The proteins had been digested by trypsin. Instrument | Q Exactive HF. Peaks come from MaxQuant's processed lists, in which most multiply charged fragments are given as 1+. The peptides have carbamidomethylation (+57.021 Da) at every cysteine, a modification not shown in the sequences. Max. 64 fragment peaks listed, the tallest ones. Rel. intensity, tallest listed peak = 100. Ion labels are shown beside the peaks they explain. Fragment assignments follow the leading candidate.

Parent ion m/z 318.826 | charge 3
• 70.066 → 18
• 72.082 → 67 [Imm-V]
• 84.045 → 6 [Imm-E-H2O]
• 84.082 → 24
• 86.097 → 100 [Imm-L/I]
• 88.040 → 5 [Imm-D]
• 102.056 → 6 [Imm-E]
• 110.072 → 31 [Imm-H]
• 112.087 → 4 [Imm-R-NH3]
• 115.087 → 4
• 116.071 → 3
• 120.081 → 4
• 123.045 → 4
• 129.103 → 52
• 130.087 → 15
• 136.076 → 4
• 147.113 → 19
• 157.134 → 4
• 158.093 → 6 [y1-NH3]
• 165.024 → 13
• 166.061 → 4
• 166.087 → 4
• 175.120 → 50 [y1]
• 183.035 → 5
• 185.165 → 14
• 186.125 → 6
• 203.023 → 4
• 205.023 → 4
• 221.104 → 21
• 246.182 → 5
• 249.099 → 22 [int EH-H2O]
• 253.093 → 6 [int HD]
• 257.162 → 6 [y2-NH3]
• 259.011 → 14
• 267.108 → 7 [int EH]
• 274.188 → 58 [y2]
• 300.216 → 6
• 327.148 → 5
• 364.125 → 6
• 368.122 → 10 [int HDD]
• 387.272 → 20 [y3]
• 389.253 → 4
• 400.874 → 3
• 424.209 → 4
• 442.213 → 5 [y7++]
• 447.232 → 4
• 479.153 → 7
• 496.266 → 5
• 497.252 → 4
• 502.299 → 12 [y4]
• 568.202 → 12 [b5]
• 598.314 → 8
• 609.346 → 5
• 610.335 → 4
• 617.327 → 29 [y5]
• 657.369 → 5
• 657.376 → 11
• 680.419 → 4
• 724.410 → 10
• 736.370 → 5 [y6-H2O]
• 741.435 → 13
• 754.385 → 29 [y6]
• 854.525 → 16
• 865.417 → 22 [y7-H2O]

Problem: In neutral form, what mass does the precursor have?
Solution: 953.456 Da, found by subtracting 1.00728 from the m/z and multiplying the difference by 3.

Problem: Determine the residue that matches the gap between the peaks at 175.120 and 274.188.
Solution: The gap comes to 99.068. The residue that fits is valine (V), residue mass 99.068.

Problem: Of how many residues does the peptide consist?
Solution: The peptide is 8 residues long.

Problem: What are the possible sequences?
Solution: AEHDDLVR
Match probability: 0.99

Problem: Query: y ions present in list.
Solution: y1, y2, y3, y4, y5, y6 and y7.

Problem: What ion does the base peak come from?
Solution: The annotation at m/z 86.097 is Imm-L/I, which stands for the immonium ion of leucine or isoleucine.

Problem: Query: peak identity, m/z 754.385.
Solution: Ion y6 is the peak at m/z 754.385: the last 6 residues (HDDLVR), charge 1+.